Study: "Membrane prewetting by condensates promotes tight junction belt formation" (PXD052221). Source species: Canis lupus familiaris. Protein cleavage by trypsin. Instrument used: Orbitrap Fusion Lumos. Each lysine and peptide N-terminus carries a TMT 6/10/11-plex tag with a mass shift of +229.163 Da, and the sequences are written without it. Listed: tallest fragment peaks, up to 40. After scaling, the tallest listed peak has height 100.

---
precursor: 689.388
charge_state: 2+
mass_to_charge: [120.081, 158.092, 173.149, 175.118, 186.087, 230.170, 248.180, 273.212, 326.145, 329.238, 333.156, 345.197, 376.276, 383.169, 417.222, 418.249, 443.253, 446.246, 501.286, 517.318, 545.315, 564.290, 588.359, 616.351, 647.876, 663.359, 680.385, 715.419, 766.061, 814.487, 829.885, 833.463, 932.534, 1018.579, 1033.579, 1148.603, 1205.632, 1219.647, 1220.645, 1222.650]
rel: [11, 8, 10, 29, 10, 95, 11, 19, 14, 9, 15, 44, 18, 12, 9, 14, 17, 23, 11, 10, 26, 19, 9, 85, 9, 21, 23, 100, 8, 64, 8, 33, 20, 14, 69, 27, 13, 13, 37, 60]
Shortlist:
* DTVAVVFGQGR: 0.99
Calculated mass: 1376.7615 Da; Explained intensity: 72%; Neutral mass: 1376.761 Da
Fragment assignments:
120.08  immonium F
158.09  y1-NH3+
175.12  y1+
186.09  int. GQ
230.17  cleaved tag
333.16  int. FGQ
345.20  b1+
417.22  y4+
418.25  a2+
446.25  b2+
517.32  a3+
545.32  b3+
564.29  y5+
588.36  a4+
616.35  b4+
663.36  y6+
680.39  p-H2O++
715.42  b5+
814.49  b6+
833.46  y8+
932.53  y9+
1018.58  b8+
1033.58  y10+